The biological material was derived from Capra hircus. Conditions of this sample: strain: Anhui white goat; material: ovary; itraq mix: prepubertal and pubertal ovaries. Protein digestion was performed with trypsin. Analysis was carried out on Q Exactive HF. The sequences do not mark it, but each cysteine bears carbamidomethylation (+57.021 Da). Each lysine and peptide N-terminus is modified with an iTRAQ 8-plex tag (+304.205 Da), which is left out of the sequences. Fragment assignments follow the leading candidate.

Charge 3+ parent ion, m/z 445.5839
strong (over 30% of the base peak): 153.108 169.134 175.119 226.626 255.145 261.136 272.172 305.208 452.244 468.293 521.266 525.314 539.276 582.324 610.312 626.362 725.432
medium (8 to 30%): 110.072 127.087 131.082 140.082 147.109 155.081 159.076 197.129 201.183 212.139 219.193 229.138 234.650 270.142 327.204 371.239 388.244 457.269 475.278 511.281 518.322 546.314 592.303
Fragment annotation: internal GP-CO (127.087), internal SA-CO (131.082), internal GP (155.081), internal SA (159.076), internal PV-CO (169.134), y(1) (175.119), internal PV (197.129), y(4)++ (234.650), y(2)-NH3 (255.145), y(2) (272.172), y(3) (371.239), b(1) (452.244), y(4) (468.293), b(2)-CH4SO (475.278), a(2) (511.281), b(2)-H2O (521.266), y(5) (525.314), b(2) (539.276), a(3) (582.324), b(3)-H2O (592.303), b(3) (610.312), y(6) (626.362), y(7) (725.432)
Call: M(+15.99)SAVTGPVPR, probability 0.99
Theoretical neutral mass: 1333.7331 Da | Mass error: -2.4 ppm | Intensity explained: 67% | Backbone bonds with an ion: 9 of 9 | Measured neutral mass: 1333.730 Da